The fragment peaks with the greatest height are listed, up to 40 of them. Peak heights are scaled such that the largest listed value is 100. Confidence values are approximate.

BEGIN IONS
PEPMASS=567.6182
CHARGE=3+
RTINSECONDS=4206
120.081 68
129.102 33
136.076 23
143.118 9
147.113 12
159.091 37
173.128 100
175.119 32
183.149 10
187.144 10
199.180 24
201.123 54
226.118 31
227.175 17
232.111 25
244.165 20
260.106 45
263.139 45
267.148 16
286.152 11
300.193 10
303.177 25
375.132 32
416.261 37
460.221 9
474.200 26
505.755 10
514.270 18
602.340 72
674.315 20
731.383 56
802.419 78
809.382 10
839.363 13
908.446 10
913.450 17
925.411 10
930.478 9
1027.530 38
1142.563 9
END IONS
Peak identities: [(175.119, "y1 +R"), (303.177, "y2 +Q"), (416.261, "y3 +I"), (602.340, "y4 +W"), (731.383, "y5 +E"), (802.419, "y6 +A"), (930.478, "y7 +Q"), (1027.530, "y8 +P"), (514.270, "y8^2"), (1142.563, "y9 +D"), (201.123, "b2 +SI"), (300.193, "b3 +V"), (460.221, "b4 +C[Carbamidomethyl]"), (674.315, "b6 +VD"), (286.152, "y2-NH3"), (913.450, "y7-NH3"), (505.755, "y8-NH3^2"), (173.128, "a2"), (226.118, "int. PQ"), (232.111, "int. VC[Carbamidomethyl]-CO"), (260.106, "int. VC[Carbamidomethyl]"), (375.132, "int. C[Carbamidomethyl]VD"), (474.200, "int. VC[Carbamidomethyl]VD"), (159.091, "imm. W")]
Call: SIVC[Carbamidomethyl]VDPQAEWIQR (high)
Formula: C74H117N21O23S
Error: -1.4 ppm
Intensity explained: 71%
Source protein: C-X-C motif chemokine 13 (CXCL13, O43927)
Residues: 73-86
Taxon: Homo sapiens
Neutral mass: 1699.833 Da

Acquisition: Sample: Homo sapiens. Sample details: material: lung tissue; clinical group: adjacent non-malignant lung tissue; method: nanoLC-MS/MS, Q Exactive Plus, data-dependent, label-free. Protease: trypsin. The spectra were recorded with HCD fragmentation.